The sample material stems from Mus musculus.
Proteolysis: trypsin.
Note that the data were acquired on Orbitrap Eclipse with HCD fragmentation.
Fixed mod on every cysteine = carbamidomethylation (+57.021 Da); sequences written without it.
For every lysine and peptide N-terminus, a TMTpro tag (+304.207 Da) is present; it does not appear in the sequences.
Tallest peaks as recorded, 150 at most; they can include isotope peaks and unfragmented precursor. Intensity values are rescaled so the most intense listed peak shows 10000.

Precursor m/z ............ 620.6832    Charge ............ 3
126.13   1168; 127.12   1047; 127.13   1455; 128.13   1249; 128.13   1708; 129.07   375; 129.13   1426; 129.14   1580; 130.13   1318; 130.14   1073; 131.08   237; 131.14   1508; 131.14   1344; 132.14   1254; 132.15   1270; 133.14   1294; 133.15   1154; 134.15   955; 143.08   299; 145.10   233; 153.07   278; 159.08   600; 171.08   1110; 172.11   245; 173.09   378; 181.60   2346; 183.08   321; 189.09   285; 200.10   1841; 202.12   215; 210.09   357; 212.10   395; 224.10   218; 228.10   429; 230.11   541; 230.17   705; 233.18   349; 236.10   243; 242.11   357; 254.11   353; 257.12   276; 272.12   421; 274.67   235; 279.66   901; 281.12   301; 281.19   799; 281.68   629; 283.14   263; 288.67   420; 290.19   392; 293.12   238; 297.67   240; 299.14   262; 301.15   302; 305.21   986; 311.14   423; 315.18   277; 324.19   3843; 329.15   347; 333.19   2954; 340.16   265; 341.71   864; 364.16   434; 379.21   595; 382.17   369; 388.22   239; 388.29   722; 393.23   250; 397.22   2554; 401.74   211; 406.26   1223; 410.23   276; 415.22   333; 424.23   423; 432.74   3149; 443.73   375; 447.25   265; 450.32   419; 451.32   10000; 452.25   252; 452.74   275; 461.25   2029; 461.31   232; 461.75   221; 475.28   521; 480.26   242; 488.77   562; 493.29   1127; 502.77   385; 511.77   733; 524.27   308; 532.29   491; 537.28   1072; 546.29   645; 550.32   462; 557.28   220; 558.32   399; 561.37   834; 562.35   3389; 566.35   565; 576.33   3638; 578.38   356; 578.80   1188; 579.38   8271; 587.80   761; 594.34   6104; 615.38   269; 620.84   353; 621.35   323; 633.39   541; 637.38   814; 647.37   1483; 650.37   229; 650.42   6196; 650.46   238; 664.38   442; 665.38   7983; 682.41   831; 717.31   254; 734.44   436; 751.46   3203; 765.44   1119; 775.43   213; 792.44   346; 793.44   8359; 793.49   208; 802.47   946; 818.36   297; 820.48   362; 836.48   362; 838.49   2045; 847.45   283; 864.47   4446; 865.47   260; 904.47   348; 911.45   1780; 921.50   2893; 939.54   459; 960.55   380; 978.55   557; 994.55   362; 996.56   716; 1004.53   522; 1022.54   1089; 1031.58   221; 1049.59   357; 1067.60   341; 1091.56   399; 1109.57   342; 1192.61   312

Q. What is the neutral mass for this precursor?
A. Subtract 1.00728 from the m/z and multiply the result by 3: 1859.028 Da.

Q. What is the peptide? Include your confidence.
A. {"TSTAQAGTSTAQK": "confident"}

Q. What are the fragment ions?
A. reporter at 126.13, reporter at 127.12, reporter at 127.13, reporter at 128.13, reporter at 128.13, AG internal at 129.07, reporter at 129.13, reporter at 129.14, reporter at 130.13, reporter at 130.14, GT-28 internal at 131.08, reporter at 131.14, reporter at 131.14, reporter at 132.14, reporter at 132.15, reporter at 133.14, reporter at 133.15, reporter at 134.15, TA-28 internal at 145.10, GT internal at 159.08, ST-18 internal at 171.08, AQ-28 internal at 172.11, TA internal at 173.09, ST internal at 189.09, AQ internal at 200.10, AGT-18 internal at 212.10, AGT internal at 230.11, QAG internal at 257.12, y2-17^2 at 281.68, TAQ-18 internal at 283.14, y2^2 at 290.19, TAQ internal at 301.15, cleaved tag at 305.21, b1 at 406.26, y1 at 451.32, b2-18 at 475.28, b2 at 493.29, y2-18 at 561.37, y2-17 at 562.35, a3 at 566.35, b3-18 at 576.33, y2 at 579.38, b3 at 594.34, y3-17 at 633.39, a4 at 637.38, b4-18 at 647.37, y3 at 650.42, b4 at 665.38, y4-17 at 734.44, y4 at 751.46, a5 at 765.44, b5-18 at 775.43, b5 at 793.44, y5-18 at 820.48, a6 at 836.48, y5 at 838.49, b6-17 at 847.45, b6 at 864.47, b6+i at 865.47, b7-17 at 904.47, b7 at 921.50, y6 at 939.54, y7-18 at 978.55, a8 at 994.55, y7 at 996.56, b8-18 at 1004.53, b8 at 1022.54, y8-18 at 1049.59, y8 at 1067.60, b9-18 at 1091.56, b9 at 1109.57, b10-18 at 1192.61

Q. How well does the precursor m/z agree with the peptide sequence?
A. Error +1.7 ppm vs. calculated m/z 620.6821.

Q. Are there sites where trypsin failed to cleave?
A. Count: 0.

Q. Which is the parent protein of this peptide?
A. Interferon-activable protein 204 (Ifi204, P0DOV2), residues 143 to 155 (not unique: other genes encoding it, 1).

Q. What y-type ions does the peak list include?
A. y1, y2, y3, y4, y5, y6, y7 and y8.